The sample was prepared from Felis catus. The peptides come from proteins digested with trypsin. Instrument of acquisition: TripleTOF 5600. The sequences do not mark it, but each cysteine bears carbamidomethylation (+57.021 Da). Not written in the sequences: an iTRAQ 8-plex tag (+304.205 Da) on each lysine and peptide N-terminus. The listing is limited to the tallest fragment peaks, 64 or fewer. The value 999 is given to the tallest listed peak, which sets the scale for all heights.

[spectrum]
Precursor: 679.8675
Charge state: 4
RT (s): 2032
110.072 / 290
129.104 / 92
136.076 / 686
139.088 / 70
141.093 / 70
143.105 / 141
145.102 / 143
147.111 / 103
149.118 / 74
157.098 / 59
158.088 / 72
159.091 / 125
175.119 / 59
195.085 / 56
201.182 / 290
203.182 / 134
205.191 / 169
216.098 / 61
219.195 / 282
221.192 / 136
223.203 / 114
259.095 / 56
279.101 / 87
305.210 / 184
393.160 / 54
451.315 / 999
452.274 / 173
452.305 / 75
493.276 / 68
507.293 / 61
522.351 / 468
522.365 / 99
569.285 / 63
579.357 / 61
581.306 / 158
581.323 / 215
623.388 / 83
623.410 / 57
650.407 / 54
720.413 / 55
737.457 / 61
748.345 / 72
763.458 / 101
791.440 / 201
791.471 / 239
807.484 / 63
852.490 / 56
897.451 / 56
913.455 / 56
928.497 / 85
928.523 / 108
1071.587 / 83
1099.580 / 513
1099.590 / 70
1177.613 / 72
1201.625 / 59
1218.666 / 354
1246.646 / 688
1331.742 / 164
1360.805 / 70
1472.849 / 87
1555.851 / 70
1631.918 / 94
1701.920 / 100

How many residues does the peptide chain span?
Residue count: 19.

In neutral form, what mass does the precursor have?
Multiplying (m/z − 1.00728) by 4 gives a neutral mass of 2715.441 Da.

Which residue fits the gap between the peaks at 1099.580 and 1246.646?
The gap comes to 147.066. The residue that fits is phenylalanine (F), residue mass 147.068.

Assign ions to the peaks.
451.315 is y1, 1246.646 is b8, 136.076 is Imm-Y, 1099.580 is b7, 522.351 is y2, 110.072 is Imm-H, 791.471 is b4, 581.323 is b2, 452.274 is b1, 928.523 is b5, 1701.920 is b13, 1472.849 is b10, 1071.587 is a7, 1555.851 is b11-H2O, 493.276 is b6++, 737.457 is y4, 216.098 is NT internal, 623.410 is y3, 720.413 is y4-NH3

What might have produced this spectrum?
FEPIHGNFLLTGAYDNTAK [very strong, 99%]

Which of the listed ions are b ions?
b1, b2, b4, b5, b6, b7, b8, b10 and b13.

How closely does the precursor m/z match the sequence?
A theoretical m/z of 679.8693 puts the error at -2.7 ppm.

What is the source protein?
Pre-mRNA splicing tri-snRNP complex factor PRPF4 (PRPF4, A0ABI7XRI9), residues 547 to 565.